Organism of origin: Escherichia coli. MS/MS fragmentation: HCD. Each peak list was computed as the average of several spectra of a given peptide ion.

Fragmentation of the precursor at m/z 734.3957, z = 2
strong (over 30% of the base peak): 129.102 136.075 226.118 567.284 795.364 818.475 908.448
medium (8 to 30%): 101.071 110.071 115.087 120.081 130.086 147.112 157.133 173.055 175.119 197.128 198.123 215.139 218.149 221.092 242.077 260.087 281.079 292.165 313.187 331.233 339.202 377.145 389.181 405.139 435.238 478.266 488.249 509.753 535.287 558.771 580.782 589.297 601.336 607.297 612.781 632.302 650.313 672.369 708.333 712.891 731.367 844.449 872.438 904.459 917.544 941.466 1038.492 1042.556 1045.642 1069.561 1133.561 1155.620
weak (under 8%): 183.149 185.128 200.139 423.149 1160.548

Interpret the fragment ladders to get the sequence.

At charge 2+, a precursor m/z of 734.3957 gives a neutral mass of 1466.777 Da.

y ladder from the C-terminus, baseline water + proton = 19.018:
y1 147.112: +128.094 = K
y2 218.149: +71.037 = A
y3 331.233: +113.084 = L/I
y(n) 818.475: +487.242 = residues left unassigned
y(n) 917.544: +99.069 = V
y(n) 1045.642: +128.098 = K
Remainder from the last y ion to MH+: 422.14 = residues left unassigned

b ladder as read from the N-terminus, with a proton (1.007) as the base:
b(n) 173.055: +172.048 = a gap that fits D + G (order open)
b(n) 260.087: +87.032 = S
b(n) 423.149: +163.062 = Y
b(n) 650.313: +227.164 = a gap that fits K + V (order open)
b(n) 1038.492: +388.179 = residues left unassigned

Joining the ladders at b 1038.492 and y 331.233: 99.07 = V

What the steps support is (172.048 Da)SYKV(388.179 Da)VLAK; they leave the rest open. Each L may be isoleucine.

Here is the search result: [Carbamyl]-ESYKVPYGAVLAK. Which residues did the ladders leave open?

The gap of 172.048 is [Carbamyl]-E, calculated 172.048.
The gap of 388.179 is PYGA, calculated 388.175.
Its calculated mass is 1466.777 Da, and the precursor gives 1466.777.

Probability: 99%
Labelled peaks: 129.10 y1-H2O, 130.09 y1-NH3, 136.08 Y immonium, 147.11 y1, 173.06 b1, 200.14 y2-H2O, 218.15 y2, 242.08 b2-H2O, 260.09 b2, 331.23 y3, 389.18 int PYGA, 405.14 b3-H2O, 423.15 b3, 478.27 int SYKV, 488.25 int PYGAV, 601.34 int PYGAVL, 632.30 b5-H2O, 650.31 b5, 818.48 y8, 917.54 y9, 1038.49 b9, 1045.64 y10